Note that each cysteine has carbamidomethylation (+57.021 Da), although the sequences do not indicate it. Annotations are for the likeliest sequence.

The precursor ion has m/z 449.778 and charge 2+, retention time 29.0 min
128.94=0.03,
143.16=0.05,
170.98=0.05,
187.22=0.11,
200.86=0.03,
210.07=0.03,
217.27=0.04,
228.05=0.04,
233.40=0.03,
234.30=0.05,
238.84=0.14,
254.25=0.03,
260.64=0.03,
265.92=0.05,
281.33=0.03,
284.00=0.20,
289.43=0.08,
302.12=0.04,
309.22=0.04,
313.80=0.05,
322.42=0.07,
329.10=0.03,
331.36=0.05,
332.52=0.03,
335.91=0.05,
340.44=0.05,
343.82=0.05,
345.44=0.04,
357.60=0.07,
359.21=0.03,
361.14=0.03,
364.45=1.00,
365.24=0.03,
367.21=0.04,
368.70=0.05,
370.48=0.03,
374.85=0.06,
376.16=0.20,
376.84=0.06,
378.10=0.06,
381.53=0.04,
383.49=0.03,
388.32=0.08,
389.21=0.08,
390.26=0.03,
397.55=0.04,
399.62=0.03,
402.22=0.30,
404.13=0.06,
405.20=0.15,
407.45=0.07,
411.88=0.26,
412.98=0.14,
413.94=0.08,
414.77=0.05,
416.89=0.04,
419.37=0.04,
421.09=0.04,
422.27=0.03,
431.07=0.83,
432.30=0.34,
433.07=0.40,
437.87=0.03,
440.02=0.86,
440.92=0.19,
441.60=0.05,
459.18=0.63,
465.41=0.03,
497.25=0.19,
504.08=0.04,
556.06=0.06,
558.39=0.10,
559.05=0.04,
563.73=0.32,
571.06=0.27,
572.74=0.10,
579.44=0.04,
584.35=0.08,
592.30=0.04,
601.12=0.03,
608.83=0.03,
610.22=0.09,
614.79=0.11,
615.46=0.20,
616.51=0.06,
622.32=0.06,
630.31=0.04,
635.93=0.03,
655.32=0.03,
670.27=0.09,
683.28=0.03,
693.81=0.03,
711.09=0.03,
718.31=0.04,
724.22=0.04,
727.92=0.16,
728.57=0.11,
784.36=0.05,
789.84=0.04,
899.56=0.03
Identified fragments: 402.22 is y3, 459.18 is y4, 558.39 is y5, 615.46 is y6, 728.57 is y7, 364.45 is y7²⁺, 170.98 is b2, 284.00 is b3, 497.25 is b6, 610.22 is b7, 592.30 is b7-H2O, 143.16 is a2, 616.51 is y6 13C
Call: GILGVGINR (confidence 99%)
Formula: C39H71N13O11
Theoretical neutral mass: 897.5396 Da
Bond coverage: 6 of 8
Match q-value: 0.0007
From protein: Phosphoglucomutase (C8U37_106131, A0A2T5IMG8)
Protein positions: 51-59
Protein's organism: Trichococcus patagoniensis
Residues whose order the peaks leave open: G1-I2, N8-R9

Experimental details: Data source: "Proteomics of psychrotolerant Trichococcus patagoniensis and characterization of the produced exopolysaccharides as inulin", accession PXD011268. Material from Trichococcus patagoniensis was analysed. The proteins underwent trypsin digestion. Acquisition details: instrument LTQ Orbitrap, fragmentation CID. Fragment m/z values are accurate only to about 0.5.